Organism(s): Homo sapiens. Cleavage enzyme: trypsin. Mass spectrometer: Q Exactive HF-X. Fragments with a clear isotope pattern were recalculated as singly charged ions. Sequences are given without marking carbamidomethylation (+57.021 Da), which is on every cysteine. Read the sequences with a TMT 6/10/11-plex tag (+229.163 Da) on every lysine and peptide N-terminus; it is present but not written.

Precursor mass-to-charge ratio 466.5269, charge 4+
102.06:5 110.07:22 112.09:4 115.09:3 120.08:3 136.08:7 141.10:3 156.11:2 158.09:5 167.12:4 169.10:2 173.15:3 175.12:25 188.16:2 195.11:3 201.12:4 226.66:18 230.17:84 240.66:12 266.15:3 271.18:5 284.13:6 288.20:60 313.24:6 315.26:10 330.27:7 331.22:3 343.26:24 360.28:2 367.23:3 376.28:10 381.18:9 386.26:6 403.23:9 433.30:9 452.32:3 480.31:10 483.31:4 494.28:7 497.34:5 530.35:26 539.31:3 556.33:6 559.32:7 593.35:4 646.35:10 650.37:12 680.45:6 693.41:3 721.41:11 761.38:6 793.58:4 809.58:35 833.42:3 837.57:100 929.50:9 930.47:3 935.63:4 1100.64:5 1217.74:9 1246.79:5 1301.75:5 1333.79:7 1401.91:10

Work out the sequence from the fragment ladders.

Precursor m/z 466.5269 at 4+ works out to 1862.078 Da neutral mass.

The y series is read from the C-terminus and starts from water plus a proton (19.018):
y1 175.12: +156.10 = R
y2 288.20: +113.08 = L/I
y3 403.23: +115.03 = D
y(n) 559.32: +156.09 = a mass that would fit R, or G + V
y(n) 646.35: +87.03 = S
y(n) 761.38: +115.03 = D
From: last y ion; to: whole peptide (MH+); difference: 1101.71 = a gap, not read here

From a start of one proton (1.007), the b ions read from the N-terminal end:
b1 343.26: +342.25 = L/I with the terminal +229.16
b2 480.31: +137.05 = H
b3 837.57: +357.26 = K(+229.16)
b(n) 1217.74: +380.17 = a gap, not read here

Given the precursor mass, the b ion at 837.57 and the y ion at 761.38 break bonds that are 265.14 apart: a gap, not read here

The steps fix LHK(265.14 Da)DS(156.09 Da)DLR, where a mass stands for residues that they leave open. L = Leu or Ile.

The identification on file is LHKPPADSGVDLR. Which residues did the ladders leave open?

PPA accounts for the 265.14 gap (calc. 265.143).
GV accounts for the 156.09 gap (calc. 156.090).
Whole peptide: calculated 1862.078 Da, measured 1862.078.

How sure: very strong, 99%
What each peak is: b(3) at 837.57, cleaved tag at 230.17, y(2) at 288.20, a(3) at 809.58, y(1) at 175.12, b(1) at 343.26, H immonium at 110.07, b(2)^2 at 240.66, y(6) at 646.35, b(2) at 480.31, a(1) at 315.26, y(3) at 403.23, internal PPAD at 381.18, b(7) at 1217.74, y(5) at 559.32, y(7) at 761.38, internal PAD at 284.13, y(1)-NH3 at 158.09, y(2)-NH3 at 271.18, internal PP-CO at 167.12, R-NH3 immonium at 112.09, a(2) at 452.32, internal PA-CO at 141.10, internal PP at 195.11, internal PPA at 266.15, internal PA at 169.10